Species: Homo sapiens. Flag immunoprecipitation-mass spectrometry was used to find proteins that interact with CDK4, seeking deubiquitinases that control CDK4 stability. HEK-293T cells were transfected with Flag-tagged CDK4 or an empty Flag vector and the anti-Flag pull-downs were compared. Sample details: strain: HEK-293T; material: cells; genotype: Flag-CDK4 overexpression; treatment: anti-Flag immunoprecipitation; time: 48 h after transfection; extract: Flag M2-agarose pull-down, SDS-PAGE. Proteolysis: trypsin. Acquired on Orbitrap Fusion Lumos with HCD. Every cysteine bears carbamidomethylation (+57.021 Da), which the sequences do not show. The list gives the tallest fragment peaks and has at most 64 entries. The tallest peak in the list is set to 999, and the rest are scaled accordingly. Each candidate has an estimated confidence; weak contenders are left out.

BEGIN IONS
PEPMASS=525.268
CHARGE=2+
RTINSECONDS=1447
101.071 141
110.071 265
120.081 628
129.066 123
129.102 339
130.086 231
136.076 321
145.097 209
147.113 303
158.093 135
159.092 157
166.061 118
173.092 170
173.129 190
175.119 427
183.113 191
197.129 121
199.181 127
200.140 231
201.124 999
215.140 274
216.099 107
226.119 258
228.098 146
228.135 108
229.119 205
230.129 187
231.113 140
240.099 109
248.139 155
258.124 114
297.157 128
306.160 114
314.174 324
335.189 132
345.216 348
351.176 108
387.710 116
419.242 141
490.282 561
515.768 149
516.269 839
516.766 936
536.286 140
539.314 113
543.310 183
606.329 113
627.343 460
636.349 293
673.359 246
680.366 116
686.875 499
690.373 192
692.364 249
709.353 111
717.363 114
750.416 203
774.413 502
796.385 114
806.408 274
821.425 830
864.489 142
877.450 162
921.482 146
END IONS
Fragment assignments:
- 175.119: y1
- 306.160: y2
- 419.242: y3
- 490.282: y4
- 627.343: y5
- 314.174: y5++
- 774.413: y6
- 387.710: y6++
- 921.482: y7
- 158.093: y1-NH3
- 258.124: b2-H2O
- 101.071: a1
- 248.139: a2
- 516.269: p-H2O++
- 516.766: p-NH3++
- 110.071: immonium H
- 120.081: immonium F
Peptide matches:
1. QFFHAIMR - highly likely
Mods: none
Calculated mass: 1048.5277 Da
Explained intensity: 37%
Cleavages seen: 7 of 7
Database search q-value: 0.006
Protein match: ATP-dependent translocase ABCB1 (ABCB1, P08183)
Residues: 150-157
Residues whose order the peaks leave open: none